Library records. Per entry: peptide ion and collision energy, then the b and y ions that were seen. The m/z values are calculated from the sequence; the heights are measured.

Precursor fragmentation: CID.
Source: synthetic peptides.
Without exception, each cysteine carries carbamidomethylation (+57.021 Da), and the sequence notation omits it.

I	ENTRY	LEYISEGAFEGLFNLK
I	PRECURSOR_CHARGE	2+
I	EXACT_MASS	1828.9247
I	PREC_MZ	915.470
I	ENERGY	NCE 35
# Product m/z	relative abundance	assignment
260.197	1	y2
374.240	14	y3
406.197	19	b3
484.266	1	y8++
519.281	10	b4
521.308	32	y4
548.295	1	y10++
606.313	4	b5
612.817	1	y11++
634.392	11	y5
656.333	3	y12++
691.414	58	y6
712.875	2	y13++
735.356	14	b6
792.377	6	b7
794.406	32	y14++
820.456	45	y7
858.928	2	y15++
863.415	26	b8
967.525	75	y8
1010.483	15	b9
1038.562	26	y9
1095.583	92	y10
1139.526	27	b10
1196.547	9	b11
1224.626	35	y11
1309.631	26	b12
1311.658	100	y12
1424.742	17	y13
1456.699	19	b13
1570.742	10	b14
1587.805	7	y14
1683.826	15	b15
1716.848	1	y15

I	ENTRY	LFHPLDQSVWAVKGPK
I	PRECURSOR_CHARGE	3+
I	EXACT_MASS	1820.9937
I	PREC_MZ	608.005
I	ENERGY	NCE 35
# Product m/z	relative abundance	assignment
215.145	1	y4++
244.166	1	y2
248.139	1	b4++
261.160	1	b2
300.197	2	y6++
301.187	4	y3
362.195	1	b6++
393.237	5	y7++
398.219	20	b3
426.224	1	b7++
429.282	2	y4
442.771	1	y8++
469.740	2	b8++
486.287	2	y9++
495.271	2	b4
519.274	2	b9++
528.350	4	y5
550.317	6	y10++
599.388	23	y6
612.314	1	b10++
647.833	2	b11++
664.372	3	y12++
712.898	100	y13++
723.382	4	b6
761.414	1	b13++
781.428	32	y14++
785.467	18	y7
838.451	1	b15++
851.441	1	b7
854.962	2	y15++
884.535	1	y8
938.473	3	b8
971.567	2	y9
1037.542	3	b9
1099.626	1	y10
1214.653	1	y11
1223.621	1	b10
1294.658	1	b11
1327.737	1	y12
1393.726	1	b12
1424.790	1	y13

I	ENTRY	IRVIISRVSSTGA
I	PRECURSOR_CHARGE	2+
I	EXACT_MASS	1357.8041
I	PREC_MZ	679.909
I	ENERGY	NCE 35
# Product m/z	relative abundance	assignment
248.124	1	y3
270.192	6	b2
335.156	2	y4
339.182	1	y7++
369.261	4	b3
419.785	6	b7++
422.188	2	y5
439.241	2	y9++
469.319	4	b8++
482.345	5	b4
512.835	6	b9++
521.257	5	y6
545.317	5	y11++
556.351	5	b10++
595.429	9	b5
606.875	9	b11++
623.367	18	y12++
635.385	100	b12++
682.461	1	b6
764.390	9	y8
838.562	4	b7
877.474	14	y9
937.631	3	b8
990.558	17	y10
1024.663	1	b9
1089.626	27	y11
1111.695	1	b10
1212.742	1	b11
1245.727	1	y12
1269.764	1	b12

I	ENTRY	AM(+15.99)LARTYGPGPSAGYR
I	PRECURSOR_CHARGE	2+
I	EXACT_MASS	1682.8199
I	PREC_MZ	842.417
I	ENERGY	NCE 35
# Product m/z	relative abundance	assignment
332.164	8	b3
338.182	9	y2
395.204	16	y3
403.201	6	b4
431.214	2	y9++
466.241	22	y4
489.247	5	b9++
517.758	4	b10++
553.273	3	y5
559.302	21	b5
563.270	3	y11++
566.284	3	b11++
609.800	5	b12++
641.320	17	y12++
645.319	4	b13++
650.326	28	y6
660.350	23	b6
676.839	18	y13++
707.347	15	y7
733.381	71	y14++
755.361	11	b15++
804.400	100	y8
806.899	25	y15++
823.413	36	b7
861.421	91	y9
880.435	37	b8
977.487	3	b9
1024.485	60	y10
1034.509	21	b10
1125.532	90	y11
1131.562	2	b11
1218.594	9	b12
1281.633	2	y12
1289.631	17	b13
1346.652	6	b14
1352.671	1	y13
1465.755	11	y14
1509.715	25	b15

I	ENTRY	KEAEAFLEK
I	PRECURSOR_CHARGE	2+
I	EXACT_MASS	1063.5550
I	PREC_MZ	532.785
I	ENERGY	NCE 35
# Product m/z	relative abundance	assignment
258.145	10	b2
276.155	5	y2
329.182	2	b3
389.239	7	y3
395.211	1	b7++
404.216	1	y7++
458.225	3	b4
536.308	1	y4
607.345	16	y5
676.330	7	b6
736.388	11	y6
789.414	13	b7
807.425	69	y7
918.457	30	b8
936.467	100	y8

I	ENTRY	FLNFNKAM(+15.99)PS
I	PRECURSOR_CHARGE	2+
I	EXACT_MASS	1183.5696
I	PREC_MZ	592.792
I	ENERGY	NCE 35
# Product m/z	relative abundance	assignment
203.103	37	y2
261.160	8	b2
275.139	1	y5++
332.160	1	y6++
350.138	3	y3
375.203	5	b3
405.694	1	y7++
418.227	1	b7++
421.175	1	y4
462.716	9	y8++
491.744	7	b8++
519.258	3	y9++
522.271	4	b4
540.271	4	b9++
549.270	5	y5
636.314	2	b5
663.313	14	y6
764.409	2	b6
810.381	10	y7
835.446	5	b7
924.424	26	y8
982.482	100	b8
1037.508	1	y9
1079.534	1	b9